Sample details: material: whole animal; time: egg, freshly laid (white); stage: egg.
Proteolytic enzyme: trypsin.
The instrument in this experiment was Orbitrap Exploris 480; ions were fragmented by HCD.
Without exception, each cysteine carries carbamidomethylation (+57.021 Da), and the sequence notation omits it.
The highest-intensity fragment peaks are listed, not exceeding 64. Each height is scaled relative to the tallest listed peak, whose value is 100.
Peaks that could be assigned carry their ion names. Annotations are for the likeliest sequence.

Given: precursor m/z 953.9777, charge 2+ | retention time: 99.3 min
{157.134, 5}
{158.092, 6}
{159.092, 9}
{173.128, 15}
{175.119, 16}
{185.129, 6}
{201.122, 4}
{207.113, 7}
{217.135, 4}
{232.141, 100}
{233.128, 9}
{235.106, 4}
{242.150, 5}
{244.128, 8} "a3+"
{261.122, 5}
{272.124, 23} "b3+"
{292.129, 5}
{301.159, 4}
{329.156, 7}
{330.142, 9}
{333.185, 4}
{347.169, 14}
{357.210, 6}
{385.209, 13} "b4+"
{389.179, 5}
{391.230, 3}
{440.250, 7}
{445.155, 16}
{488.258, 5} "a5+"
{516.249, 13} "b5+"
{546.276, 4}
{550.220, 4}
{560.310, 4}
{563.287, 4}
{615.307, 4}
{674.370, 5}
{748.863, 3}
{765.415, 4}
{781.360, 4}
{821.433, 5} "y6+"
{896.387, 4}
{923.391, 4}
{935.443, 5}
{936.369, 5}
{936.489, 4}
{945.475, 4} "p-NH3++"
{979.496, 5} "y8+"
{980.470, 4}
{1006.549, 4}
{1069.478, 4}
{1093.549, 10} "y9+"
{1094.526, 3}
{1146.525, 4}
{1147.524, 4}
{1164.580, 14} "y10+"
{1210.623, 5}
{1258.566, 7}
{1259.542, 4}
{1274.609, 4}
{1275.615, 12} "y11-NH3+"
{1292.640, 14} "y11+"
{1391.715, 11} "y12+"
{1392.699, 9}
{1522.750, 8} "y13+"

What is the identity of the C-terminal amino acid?
K, that is, lysine.

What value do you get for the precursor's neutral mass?
Neutral mass = 2 × (m/z − 1.00728) = 1905.941 Da.

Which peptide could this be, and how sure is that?
N[+0.9840]GVLMVQANSAFNHYLK [0.98]

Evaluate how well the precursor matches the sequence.
We calculate m/z 953.9776, so the error is +0.1 ppm.